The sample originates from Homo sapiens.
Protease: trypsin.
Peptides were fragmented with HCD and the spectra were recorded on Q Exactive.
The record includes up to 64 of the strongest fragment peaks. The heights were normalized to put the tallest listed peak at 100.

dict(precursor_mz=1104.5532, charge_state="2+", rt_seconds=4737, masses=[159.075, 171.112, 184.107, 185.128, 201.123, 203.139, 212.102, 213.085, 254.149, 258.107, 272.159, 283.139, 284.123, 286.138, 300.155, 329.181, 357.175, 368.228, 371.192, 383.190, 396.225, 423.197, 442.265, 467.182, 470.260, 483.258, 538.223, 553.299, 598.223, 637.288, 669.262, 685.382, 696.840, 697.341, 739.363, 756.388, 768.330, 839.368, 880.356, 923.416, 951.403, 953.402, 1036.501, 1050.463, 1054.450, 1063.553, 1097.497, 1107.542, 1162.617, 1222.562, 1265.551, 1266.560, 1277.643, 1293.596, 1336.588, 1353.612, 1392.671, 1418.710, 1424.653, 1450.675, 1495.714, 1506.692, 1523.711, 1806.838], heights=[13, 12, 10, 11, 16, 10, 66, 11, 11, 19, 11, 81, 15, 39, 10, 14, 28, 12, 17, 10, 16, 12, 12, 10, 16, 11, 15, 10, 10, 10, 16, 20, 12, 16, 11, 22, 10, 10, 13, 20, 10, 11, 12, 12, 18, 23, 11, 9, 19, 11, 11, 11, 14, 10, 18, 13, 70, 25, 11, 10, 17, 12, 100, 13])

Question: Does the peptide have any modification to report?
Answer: No, none.

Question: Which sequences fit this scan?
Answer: VADALTNAVAHVDDMPNALSAL
Estimated confidence: 99%

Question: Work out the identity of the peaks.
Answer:
mz,ion
1523.711,b15
283.139,PNA internal
1392.671,b14
286.138,b3
357.175,b4
1063.553,b11
756.388,b8
685.382,y7
1162.617,b12
258.107,ADA internal
371.192,ADAL internal
1495.714,a15
697.341,b14^2 iso1
396.225,PNAL internal
470.260,b5
1277.643,b13
329.181,a4
423.197,AHVD internal
696.840,b14^2
1506.692,b15-17
171.112,b2
442.265,a5
272.159,y3-18
185.128,y2-18
483.258,PNALS internal
739.363,b8-17
553.299,b6-18
300.155,DAL internal
203.139,y2

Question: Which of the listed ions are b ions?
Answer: b2, b3, b4, b5, b8, b11, b12, b13, b14 and b15.

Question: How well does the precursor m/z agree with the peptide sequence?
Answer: The error is +1.2 ppm relative to the theoretical m/z of 1104.5519.

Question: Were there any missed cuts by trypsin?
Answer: None.

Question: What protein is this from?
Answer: Hemoglobin subunit alpha (HBA1, P69905), residues 63 to 84.